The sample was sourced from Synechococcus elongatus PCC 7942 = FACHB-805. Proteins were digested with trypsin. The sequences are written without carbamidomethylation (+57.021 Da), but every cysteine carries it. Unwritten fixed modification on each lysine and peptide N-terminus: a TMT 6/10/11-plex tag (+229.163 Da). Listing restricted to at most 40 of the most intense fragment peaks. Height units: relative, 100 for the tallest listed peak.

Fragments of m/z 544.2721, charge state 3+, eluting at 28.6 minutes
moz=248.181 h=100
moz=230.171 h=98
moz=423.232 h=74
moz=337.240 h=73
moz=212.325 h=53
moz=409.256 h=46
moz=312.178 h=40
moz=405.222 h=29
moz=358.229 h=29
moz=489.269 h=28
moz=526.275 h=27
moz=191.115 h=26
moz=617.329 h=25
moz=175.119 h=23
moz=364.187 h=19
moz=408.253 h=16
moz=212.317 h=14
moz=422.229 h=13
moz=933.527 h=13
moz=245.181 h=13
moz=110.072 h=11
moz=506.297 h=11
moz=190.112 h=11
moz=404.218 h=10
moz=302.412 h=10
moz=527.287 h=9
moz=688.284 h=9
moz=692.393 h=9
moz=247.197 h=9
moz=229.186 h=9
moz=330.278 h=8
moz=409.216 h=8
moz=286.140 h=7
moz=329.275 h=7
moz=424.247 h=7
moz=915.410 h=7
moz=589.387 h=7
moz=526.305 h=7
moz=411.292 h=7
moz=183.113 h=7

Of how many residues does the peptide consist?
It has 11 residues.

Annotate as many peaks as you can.
m/z 175.119: y1 +R
m/z 312.178: y2 +H
m/z 688.284: y5 +TCD
m/z 915.410: y7 +NL
m/z 358.229: b1 +Q
m/z 489.269: b2 +M
m/z 617.329: b3 +Q
m/z 110.072: imm H
m/z 230.171: cleaved tag

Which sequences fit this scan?
  QMQVNLTCDHR (confidence 99%)

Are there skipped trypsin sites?
Zero.

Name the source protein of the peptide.
Dihydrolipoamide acetyltransferase component of pyruvate dehydrogenase complex (Synpcc7942_1068, Q31PC1), residues 394 to 404; the same sequence is also encoded elsewhere (other genes: 1).

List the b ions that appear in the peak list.
b1, b2 and b3.